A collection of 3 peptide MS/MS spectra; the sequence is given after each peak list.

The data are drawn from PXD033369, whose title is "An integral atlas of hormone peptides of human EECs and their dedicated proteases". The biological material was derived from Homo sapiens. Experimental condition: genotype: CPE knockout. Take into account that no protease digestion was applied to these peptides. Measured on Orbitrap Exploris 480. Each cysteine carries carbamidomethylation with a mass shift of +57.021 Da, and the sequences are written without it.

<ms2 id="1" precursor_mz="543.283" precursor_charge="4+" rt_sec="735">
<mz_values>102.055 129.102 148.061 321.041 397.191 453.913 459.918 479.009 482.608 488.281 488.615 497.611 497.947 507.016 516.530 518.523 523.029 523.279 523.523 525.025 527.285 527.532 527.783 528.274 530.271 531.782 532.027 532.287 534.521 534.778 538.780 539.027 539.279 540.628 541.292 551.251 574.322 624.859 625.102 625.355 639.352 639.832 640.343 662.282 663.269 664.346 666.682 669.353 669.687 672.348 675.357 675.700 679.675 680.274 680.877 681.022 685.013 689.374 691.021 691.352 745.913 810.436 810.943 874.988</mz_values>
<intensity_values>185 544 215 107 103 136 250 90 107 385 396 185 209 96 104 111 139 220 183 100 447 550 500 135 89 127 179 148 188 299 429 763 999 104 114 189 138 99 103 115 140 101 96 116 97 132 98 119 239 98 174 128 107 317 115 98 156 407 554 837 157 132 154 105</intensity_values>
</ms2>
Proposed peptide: VGKEKGKYKEETIEKM[Oxidation]QE - good
Mods: oxidation on M16 | Chemical formula: C93H156N24O33S | Backbone bonds with an ion: 6 of 17 | From protein: Large ribosomal subunit protein uL24 (RPL26, P61254) | Residues: 128-145 | Measured neutral mass: 2169.103 Da
Marked peaks:
102.055 → Imm-E
129.102 → a2
148.061 → y1
397.191 → y6(2+)
459.918 → b12(3+)
497.611 → b13(3+)
497.947 → b13(3+) 13C
527.285 → precursor-CH4SO(4+)
527.532 → precursor-CH4SO(4+) 13C
527.783 → precursor-CH4SO(4+) 13C2
538.780 → precursor-H2O(4+)
539.027 → precursor-NH3(4+)
539.279 → precursor-NH3(4+) 13C
540.628 → b14(3+)
551.251 → y4
574.322 → b10(2+)
662.282 → y5-H2O
663.269 → y5-NH3
689.374 → b12(2+)
691.021 → y17(3+)
691.352 → y17(3+) 13C
745.913 → b13(2+)
810.436 → b14(2+)
810.943 → b14(2+) 13C

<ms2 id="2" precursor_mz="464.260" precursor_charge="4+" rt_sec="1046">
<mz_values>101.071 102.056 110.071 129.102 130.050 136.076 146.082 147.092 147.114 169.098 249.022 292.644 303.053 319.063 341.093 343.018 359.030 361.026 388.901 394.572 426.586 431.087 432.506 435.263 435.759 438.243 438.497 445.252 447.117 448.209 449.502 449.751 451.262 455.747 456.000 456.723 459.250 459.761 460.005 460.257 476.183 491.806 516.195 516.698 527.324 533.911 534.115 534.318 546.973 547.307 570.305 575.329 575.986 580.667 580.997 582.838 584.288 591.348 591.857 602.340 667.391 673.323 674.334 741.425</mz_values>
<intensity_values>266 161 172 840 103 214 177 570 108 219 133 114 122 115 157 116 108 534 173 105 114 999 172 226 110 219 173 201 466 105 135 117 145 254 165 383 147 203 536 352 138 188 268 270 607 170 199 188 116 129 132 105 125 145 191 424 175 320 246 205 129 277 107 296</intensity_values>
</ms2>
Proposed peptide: NTRETAQAIKGMHIRK - firm
Mods: none | Chemical formula: C77H136N28O23S | Backbone bonds with an ion: 7 of 15 | From protein: Large ribosomal subunit protein uL22 (RPL17, P18621) | Residues: 28-43 | Measured neutral mass: 1853.011 Da
Marked peaks:
101.071 → Imm-Q
102.056 → Imm-E
110.071 → Imm-H
129.102 → y1-H2O
147.114 → y1
292.644 → b5-H2O(2+)
394.572 → y10(3+)
435.263 → y7(2+)
459.761 → precursor-H2O(4+)
460.005 → precursor-NH3(4+)
460.257 → precursor-NH3(4+) 13C
491.806 → y8(2+)
527.324 → y9(2+)
580.667 → y15(3+)
580.997 → y15(3+) 13C
582.838 → y10-NH3(2+)
584.288 → b5-H2O
591.348 → y10(2+)
673.323 → b6
741.425 → y6

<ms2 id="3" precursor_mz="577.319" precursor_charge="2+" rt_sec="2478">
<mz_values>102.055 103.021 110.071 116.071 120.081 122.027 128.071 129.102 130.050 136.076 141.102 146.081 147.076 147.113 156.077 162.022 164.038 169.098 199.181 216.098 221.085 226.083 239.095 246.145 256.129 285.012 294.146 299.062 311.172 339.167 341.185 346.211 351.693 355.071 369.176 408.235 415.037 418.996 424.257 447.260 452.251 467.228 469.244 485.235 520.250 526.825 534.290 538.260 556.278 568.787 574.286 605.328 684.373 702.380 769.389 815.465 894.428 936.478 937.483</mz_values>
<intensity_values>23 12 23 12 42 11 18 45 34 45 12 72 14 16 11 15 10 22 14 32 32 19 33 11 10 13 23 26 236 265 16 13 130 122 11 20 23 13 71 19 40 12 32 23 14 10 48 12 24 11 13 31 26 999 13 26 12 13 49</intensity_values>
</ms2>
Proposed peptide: [Gln->pyro-Glu]-QNIIPASTGAAK - firm
Mods: cyclisation to pyroglutamate on the N-terminus | Chemical formula: C50H84N14O17 | Backbone bonds with an ion: 9 of 11 | Measured neutral mass: 1152.623 Da
Marked peaks:
129.102 → y1-H2O
141.102 → PA-CO internal
147.113 → y1
169.098 → PA internal
226.083 → b2
256.129 → PAS internal
311.172 → a3
339.167 → b3
346.211 → y4
351.693 → y8(2+)
408.235 → y9(2+)
424.257 → a4
447.260 → y5
452.251 → b4
485.235 → PASTGA internal
534.290 → y6
605.328 → y7
684.373 → y8-H2O
702.380 → y8
815.465 → y9
936.478 → b10